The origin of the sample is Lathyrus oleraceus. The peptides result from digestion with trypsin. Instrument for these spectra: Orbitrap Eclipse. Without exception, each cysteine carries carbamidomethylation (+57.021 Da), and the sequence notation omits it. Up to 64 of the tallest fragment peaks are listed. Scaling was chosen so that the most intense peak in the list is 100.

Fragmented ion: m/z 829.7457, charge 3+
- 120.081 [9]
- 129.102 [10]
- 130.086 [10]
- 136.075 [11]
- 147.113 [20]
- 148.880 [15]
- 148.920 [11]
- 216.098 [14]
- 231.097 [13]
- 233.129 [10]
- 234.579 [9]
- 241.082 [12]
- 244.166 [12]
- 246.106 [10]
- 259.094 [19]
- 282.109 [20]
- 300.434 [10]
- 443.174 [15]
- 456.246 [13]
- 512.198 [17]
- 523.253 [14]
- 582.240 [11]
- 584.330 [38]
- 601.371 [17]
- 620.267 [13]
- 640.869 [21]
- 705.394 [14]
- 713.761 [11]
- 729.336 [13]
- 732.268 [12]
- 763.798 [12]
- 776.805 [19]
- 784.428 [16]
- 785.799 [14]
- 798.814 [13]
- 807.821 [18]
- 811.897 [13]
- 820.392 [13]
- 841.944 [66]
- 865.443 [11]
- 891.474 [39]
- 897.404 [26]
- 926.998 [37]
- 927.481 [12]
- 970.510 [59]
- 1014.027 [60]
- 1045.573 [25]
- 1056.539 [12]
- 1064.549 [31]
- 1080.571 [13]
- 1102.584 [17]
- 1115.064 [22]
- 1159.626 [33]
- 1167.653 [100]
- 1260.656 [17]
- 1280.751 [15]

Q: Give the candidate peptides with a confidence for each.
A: EETTSSAVDSAELPQLPNKDISR (99%)

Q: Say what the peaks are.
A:
ion	m/z
y10	1167.653
y15 2+	841.944
y19 2+	1014.027
y18 2+	970.510
y16 2+	891.474
y10 2+	584.330
y17 2+	926.998
y20 2+	1064.549
y21 2+	1115.064
y11 2+	640.869
b2	259.094
y14 2+	784.428
y11	1280.751
b4-H2O	443.174
y12 2+	705.394
a2	231.097
b2-H2O	241.082

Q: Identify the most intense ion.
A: m/z: 1167.653 | Ion: y10 | Description: the last 10 residues (PQLPNKDISR), charge 1+